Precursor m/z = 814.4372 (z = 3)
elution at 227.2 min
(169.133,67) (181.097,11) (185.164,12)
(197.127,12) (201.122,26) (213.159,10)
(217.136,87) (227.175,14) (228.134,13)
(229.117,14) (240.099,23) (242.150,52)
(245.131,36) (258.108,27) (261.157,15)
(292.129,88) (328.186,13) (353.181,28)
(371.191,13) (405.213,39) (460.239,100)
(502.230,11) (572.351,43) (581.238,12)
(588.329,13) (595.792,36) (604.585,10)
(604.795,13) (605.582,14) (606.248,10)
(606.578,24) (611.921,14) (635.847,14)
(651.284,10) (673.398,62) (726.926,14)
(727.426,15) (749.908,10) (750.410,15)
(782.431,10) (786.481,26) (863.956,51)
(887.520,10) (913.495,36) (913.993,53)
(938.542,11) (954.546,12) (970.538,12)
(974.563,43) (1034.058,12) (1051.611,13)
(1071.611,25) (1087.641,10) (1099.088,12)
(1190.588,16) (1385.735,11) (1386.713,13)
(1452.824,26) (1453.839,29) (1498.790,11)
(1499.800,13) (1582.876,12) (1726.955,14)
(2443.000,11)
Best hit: LMEQLVDILDAQLQELKPSEK isolated at M+1
Reliability: 90%
Mods: none
Formula: C107H182N26O36S
Monoisotopic mass: 2439.2931 Da
Matched intensity: 37%
Backbone bonds with an ion: 11 of 20
Protein match: Adhesion G protein-coupled receptor L2 (ADGRL2, O95490)
Residues: 565-585
Species: Homo sapiens
Annotation:
- 217.136: a_2
- 245.131: b_2
- 328.186: LVD internal
- 353.181: EQL-H2O internal
- 371.191: EQL internal
- 460.239: y_4
- 502.230: b_4
- 588.329: y_5
- 635.847: y_11²⁺
- 749.908: y_13²⁺
- 750.410: y_13²⁺ 13C
- 863.956: y_15²⁺
- 913.495: y_16²⁺
- 913.993: y_16²⁺ 13C
- 1034.058: y_18²⁺
- 1071.611: y_9
- 1385.735: y_12
- 1498.790: y_13
- 1499.800: y_13 13C
- 1726.955: y_15

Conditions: Species of origin: Homo sapiens. The sample: material: cultured cells; medium: RPMI 1640 with 10% fetal calf serum. The protease used was trypsin. The fragments were produced by HCD.